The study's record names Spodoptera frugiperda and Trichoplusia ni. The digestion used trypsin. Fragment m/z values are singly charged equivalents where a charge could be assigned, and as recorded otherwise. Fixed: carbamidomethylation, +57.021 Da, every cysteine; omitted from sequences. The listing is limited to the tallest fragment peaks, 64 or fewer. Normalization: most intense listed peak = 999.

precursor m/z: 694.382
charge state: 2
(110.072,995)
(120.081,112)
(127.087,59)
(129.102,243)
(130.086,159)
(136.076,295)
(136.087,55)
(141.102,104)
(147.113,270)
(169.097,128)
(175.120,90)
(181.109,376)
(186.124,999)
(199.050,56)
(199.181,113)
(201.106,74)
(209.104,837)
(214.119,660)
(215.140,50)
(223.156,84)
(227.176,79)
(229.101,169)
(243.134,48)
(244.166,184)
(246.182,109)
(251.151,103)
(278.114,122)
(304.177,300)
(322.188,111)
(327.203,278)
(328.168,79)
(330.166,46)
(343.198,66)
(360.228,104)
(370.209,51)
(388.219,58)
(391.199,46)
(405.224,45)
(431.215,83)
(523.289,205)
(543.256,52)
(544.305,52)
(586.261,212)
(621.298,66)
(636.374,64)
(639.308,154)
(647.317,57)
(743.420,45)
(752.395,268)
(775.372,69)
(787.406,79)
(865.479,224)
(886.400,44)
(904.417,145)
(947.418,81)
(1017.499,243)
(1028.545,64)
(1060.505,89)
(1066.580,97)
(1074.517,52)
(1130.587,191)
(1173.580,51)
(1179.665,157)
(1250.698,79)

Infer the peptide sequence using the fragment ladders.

Given a precursor m/z of 694.382 and a charge of 2+, the neutral mass equals 1386.749 Da.

y series, C-terminal residue first, counted from water plus a proton (19.018):
y1 147.113: +128.095 = K
y2 246.182: +99.069 = V
y3 360.228: +114.046 = N
y4 523.289: +163.061 = Y
y5 636.374: +113.085 = L/I
y ion 1066.580: +430.206 = a gap (residues unknown)
y ion 1179.665: +113.085 = L/I
y ion 1250.698: +71.033 = A
From: last y ion; to: whole peptide (MH+); difference: 137.06 = H

b ions: N-terminus first, starting mass one proton (1.007):
b2 209.104: +208.097 = perhaps A + H (order unknown)
b3 322.188: +113.084 = L/I
b ion 639.308: +317.120 = perhaps M + W (order unknown)
b ion 752.395: +113.087 = L/I
b ion 865.479: +113.084 = L/I
b ion 1028.545: +163.066 = Y
What remains between the final b ion and the whole peptide (MH+, less water)? 341.20 = a gap (residues unknown)

From these steps alone: HAL[317.120]LLYNVK. Mass does not tell L from I, so L stands for either.

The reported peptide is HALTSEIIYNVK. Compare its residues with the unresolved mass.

317.120 Da is TSE, whose residues add up to 317.122.
Whole peptide: calculated 1386.751 Da, measured 1386.749.

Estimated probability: 99%
Ion assignments:
110.072 imm. H
129.102 y1-H2O
130.086 y1-NH3
136.076 imm. Y
147.113 y1
181.109 a2
186.124 NV-CO internal
199.181 II-CO internal
209.104 b2
214.119 NV internal
215.140 LT internal
227.176 II internal
243.134 EI internal
246.182 y2
278.114 YN internal
304.177 b3-H2O
322.188 b3
330.166 SEI internal
343.198 y3-NH3
360.228 y3
391.199 IYN internal
405.224 b4-H2O
431.215 LTSE internal
523.289 y4
621.298 b6-H2O
636.374 y5
639.308 b6
752.395 b7
865.479 b8
1028.545 b9
1066.580 y9
1179.665 y10
1250.698 y11